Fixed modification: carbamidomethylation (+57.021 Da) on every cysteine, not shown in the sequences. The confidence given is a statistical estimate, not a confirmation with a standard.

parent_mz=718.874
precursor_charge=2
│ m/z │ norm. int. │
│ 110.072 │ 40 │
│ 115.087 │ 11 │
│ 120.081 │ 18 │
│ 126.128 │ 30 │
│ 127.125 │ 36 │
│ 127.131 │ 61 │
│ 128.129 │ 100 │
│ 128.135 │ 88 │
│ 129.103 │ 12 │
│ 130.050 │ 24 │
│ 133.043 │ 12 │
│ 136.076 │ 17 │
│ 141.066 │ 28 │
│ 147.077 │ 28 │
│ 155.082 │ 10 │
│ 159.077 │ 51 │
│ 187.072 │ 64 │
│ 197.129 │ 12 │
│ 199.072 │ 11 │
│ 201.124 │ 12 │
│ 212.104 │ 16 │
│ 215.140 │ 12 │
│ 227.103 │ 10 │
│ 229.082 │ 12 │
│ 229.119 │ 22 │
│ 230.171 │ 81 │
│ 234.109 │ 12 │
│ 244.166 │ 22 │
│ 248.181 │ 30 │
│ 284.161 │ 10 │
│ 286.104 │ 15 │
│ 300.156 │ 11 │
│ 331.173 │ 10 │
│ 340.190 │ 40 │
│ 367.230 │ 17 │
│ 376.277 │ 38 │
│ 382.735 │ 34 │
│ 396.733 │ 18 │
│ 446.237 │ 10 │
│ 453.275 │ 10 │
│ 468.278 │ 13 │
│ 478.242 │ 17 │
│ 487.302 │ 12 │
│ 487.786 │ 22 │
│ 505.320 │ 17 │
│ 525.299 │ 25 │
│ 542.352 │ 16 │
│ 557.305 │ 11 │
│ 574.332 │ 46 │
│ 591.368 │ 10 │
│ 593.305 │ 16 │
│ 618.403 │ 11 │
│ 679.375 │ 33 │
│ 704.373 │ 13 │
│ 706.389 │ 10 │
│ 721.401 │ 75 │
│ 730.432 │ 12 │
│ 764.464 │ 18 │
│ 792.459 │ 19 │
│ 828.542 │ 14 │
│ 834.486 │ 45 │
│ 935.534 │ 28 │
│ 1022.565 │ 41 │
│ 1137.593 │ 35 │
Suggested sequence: GELN(+0.98)STLFSSRPK (high)
Modified residues: deamidation on N4
Elemental formula: C62H101N17O22
Intensity explained: 31%
Bonds covered: 9 of 12
Organism: Mus musculus
Identified fragments: 721.401 = y6, 187.072 = b2, 159.077 = a2, 574.332 = y5, 834.486 = y7, 1022.565 = y9, 1137.593 = y10, 935.534 = y8, 244.166 = y2, 120.081 = immonium F, 478.242 = internal FSSR, 704.373 = y6-NH3, 129.103 = y1-H2O, 487.302 = y4, 557.305 = y5-NH3, 300.156 = b3, 331.173 = internal SSR

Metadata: In terms of species, the sample is from Mus musculus.